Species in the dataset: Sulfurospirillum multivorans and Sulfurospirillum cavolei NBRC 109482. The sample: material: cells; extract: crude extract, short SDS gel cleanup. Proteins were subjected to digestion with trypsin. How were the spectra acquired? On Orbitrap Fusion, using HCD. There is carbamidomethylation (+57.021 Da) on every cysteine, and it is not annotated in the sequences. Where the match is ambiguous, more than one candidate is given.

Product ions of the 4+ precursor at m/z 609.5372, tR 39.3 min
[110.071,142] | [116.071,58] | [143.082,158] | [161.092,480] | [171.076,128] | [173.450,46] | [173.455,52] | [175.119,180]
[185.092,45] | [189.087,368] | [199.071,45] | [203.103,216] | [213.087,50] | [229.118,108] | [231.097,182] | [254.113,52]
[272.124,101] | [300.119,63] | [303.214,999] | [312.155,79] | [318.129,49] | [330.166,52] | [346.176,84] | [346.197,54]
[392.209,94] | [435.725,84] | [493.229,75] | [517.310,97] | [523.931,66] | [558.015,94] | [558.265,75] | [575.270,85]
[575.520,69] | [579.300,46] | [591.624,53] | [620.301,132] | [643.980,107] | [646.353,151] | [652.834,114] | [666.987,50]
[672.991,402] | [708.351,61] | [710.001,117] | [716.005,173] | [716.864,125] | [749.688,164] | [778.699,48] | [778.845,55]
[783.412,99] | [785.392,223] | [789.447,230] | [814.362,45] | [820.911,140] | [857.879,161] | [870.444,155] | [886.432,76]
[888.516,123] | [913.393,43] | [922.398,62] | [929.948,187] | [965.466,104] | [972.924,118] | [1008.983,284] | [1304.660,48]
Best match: TSTESASMAHQFSSISHEVDKR (0.99)
Formula: C100H159N31O38S; Share of listed intensity explained: 74%; Bond coverage: 18 of 21; Protein match: Methyl-accepting chemotaxis protein (SMUL_1608, A0AA86ANW8); Protein's organism: Sulfurospirillum multivorans; Neutral mass: 2434.120 Da
Peaks accounted for:
mz,ion
303.214,y2
161.092,a2
672.991,y18+++
189.087,b2
1008.983,y18++
785.392,y13++
203.103,TE-CO internal
929.948,y16++
231.097,TE internal
175.119,y1
716.005,y19+++
749.688,y20+++
870.444,y7
646.353,y5
110.071,H immonium
820.911,y14++
620.301,y16+++
171.076,b2-H2O
716.864,y12++
652.834,y11++
229.118,EV internal
643.980,y17+++
965.466,y17++
272.124,b3-H2O
783.412,y6
517.310,y4
392.209,y6++
435.725,y7++
886.432,y15++
523.931,y13+++
300.119,STE-H2O internal
708.351,y12-NH3++
213.087,TE-H2O internal
318.129,STE internal
778.699,y21+++
1304.660,y11
579.300,y10++